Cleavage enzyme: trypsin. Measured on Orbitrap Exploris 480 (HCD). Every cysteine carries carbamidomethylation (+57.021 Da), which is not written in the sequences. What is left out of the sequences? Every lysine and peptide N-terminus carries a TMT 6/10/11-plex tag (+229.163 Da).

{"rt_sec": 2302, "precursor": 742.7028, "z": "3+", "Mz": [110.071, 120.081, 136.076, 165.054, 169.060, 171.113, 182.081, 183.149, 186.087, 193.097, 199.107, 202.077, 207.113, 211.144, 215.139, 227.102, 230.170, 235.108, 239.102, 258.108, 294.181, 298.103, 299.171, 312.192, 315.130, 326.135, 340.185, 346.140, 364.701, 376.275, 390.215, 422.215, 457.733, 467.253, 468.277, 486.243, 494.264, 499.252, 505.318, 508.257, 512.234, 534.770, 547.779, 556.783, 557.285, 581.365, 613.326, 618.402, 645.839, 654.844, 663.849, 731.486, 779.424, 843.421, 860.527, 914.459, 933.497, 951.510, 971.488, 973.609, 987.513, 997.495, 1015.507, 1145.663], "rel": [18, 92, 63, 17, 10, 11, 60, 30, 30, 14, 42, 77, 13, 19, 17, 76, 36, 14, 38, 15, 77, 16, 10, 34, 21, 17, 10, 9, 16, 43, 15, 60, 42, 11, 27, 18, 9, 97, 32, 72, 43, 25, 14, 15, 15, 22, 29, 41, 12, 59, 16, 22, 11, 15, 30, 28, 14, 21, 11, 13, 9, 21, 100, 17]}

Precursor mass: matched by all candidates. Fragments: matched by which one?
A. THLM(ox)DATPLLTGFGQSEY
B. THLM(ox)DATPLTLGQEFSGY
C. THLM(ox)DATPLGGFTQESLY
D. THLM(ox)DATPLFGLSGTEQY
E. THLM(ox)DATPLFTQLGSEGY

Option B: THLM(ox)DATPLTLGQEFSGY. Matches among the b and y ions: 12 for A, 15 for B, 12 for C, 12 for D and 13 for E.

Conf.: confident, 99%
Peak labels: 110.071 is immonium H; 120.081 is immonium F; 136.076 is immonium Y; 171.113 is internal-LG; 182.081 is y1; 183.149 is internal-PL-CO; 186.087 is internal-GQ; 199.107 is internal-TP; 207.113 is internal-FS-CO; 211.144 is internal-PL; 215.139 is internal-LT; 230.170 is whole tag; 235.108 is internal-FS; 239.102 is y2; 258.108 is internal-QE; 294.181 is internal-TPL-H2O; 299.171 is internal-LGQ; 312.192 is internal-TPL; 315.130 is internal-GQE; 326.135 is y3; 364.701 is b4++; 422.215 is b5++; 457.733 is b6++; 468.277 is b2; 499.252 is b7-H2O++; 508.257 is b7++; 547.779 is b8-H2O++; 556.783 is b8++; 557.285 is b8++ iso1; 581.365 is b3; 613.326 is b9++; 654.844 is b10-H2O++; 663.849 is b10++; 779.424 is b5-CH4SO; 843.421 is b5; 914.459 is b6; 951.510 is b7-CH4SO; 987.513 is a7; 997.495 is b7-H2O; 1015.507 is b7